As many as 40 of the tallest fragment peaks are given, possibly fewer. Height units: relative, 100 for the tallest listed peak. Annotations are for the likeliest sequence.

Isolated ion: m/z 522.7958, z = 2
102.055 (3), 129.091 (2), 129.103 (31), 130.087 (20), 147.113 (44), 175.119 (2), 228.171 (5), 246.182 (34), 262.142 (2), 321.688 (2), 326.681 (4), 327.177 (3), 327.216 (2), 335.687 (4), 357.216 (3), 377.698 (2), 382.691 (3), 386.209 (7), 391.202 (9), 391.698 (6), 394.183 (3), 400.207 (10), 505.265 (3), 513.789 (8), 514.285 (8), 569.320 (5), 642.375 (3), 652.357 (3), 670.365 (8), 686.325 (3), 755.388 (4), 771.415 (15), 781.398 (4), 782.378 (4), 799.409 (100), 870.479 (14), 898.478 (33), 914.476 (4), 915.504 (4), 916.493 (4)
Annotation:
y1 +K 147.113
y2 +V 246.182
b3 +LGR 327.216
b5 +QN 569.320
b6 +T 670.365
b6(2+) 335.687
b7 +E 799.409
b7(2+) 400.207
b8 +V 898.478
y1-H2O 129.103
y1-NH3 130.087
y2-H2O 228.171
y3-H2O 357.216
y8-NH3 914.476
b6-H2O 652.357
b6-H2O(2+) 326.681
b6-NH3(2+) 327.177
b7-H2O 781.398
b7-NH3 782.378
b7-H2O(2+) 391.202
b7-NH3(2+) 391.698
a6 642.375
a7 771.415
a8 870.479
precursor-H2O(2+) 513.789
precursor-NH3(2+) 514.285
E immonium 102.055
Top candidate: LGRQNTEVK
How sure: 99%
Alternative assignments: -
Molecular formula: C43H77N15O15 | Calculated monoisotopic mass: 1043.5724 Da | Share of listed intensity explained: 90% | Bond coverage: 5 of 8 | Source protein: Ribosome hibernation promoting factor (hpf, A0A1M6BYM2) | Position in protein: 96-104 | Neutral mass: 1043.577 Da | Stretches of unproven order: L1-R3, Q4-N5

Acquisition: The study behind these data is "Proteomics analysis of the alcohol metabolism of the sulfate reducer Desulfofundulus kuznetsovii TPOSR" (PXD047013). organism=Desulfofundulus sp. TPOSR. Experimental condition: strain: TPOSR (DSM 110707); genome: GCF_011393055.1; material: cells; treatment: lactate (20 mM) as electron donor; time: mid-exponential phase. Enzymatic digestion was performed using trypsin. Note that the data were acquired on Orbitrap Exploris 480 with HCD fragmentation.